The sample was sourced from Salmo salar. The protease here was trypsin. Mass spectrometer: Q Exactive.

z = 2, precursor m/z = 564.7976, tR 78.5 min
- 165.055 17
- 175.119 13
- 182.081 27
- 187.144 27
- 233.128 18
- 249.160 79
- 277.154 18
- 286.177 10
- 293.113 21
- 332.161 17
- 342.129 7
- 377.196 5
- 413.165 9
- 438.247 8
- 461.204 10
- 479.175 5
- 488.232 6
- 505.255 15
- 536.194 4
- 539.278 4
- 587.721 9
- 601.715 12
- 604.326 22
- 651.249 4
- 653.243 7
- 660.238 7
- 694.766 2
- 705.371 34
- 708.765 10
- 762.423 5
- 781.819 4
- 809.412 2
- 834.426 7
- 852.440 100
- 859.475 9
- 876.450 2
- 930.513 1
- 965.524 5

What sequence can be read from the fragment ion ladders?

Precursor record: m/z 564.7976 | charge 2+ | neutral mass 1127.581 Da.

y fragments, read from the C-terminus, starting with one water and one proton (19.018):
y1 175.119: +156.101 = R
y3 377.196: +202.077 = maybe A + M, or D + S, or T + T; order not shown
y4 505.255: +128.059 = Q
y5 604.326: +99.071 = V
y6 705.371: +101.045 = T
y7 852.440: +147.069 = F
y8 965.524: +113.084 = L/I
How far from the last y ion to MH+? 163.06 = Y

Partial sequence: YLFTVQ{202.077}R. Mass does not tell L from I, so L stands for either.

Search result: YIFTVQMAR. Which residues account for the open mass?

202.077 = MA (calculated 202.078)
The whole peptide comes to 1127.580 Da, against 1127.581 measured.

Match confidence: very strong
Interpreted peaks:
y1 +R 175.12
y3 +MA 377.20
y4 +Q 505.26
y5 +V 604.33
y6 +T 705.37
y7 +F 852.44
y8 +I 965.52
b2 +YI 277.15
y4-17 488.23
y7-18 834.43
a2 249.16